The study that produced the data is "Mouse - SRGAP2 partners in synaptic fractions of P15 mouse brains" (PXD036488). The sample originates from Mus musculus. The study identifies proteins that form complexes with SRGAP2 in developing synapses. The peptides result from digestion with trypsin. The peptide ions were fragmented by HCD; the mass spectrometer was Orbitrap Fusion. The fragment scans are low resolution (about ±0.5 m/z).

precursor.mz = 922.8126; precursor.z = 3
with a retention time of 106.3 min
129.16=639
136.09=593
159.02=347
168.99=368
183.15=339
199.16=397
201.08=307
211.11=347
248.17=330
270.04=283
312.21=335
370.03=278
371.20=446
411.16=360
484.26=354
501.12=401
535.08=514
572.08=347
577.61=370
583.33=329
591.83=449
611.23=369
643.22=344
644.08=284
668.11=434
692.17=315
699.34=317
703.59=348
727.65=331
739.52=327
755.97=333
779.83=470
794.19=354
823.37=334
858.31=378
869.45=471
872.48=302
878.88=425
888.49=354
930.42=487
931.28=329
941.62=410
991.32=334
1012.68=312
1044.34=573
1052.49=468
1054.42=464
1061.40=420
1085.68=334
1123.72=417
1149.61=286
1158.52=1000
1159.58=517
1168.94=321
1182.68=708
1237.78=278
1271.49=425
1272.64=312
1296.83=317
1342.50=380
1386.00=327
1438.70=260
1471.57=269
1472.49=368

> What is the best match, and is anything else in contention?
  QEIIKVTEQLIEAINNGDFEAYTK [almost certain]

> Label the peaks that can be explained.
y1-18 129.16, imm. Y 136.09, y2 248.17, b3 371.20, y3 411.16, b4 484.26, b10^2+ 591.83, y5 611.23, y8 930.42, y8 isotope 931.28, b8 941.62, y9 1044.34, y10 1158.52, y10 isotope 1159.58, b10 1182.68, y11 1271.49, y11 isotope 1272.64, y12 1342.50, y13 1471.57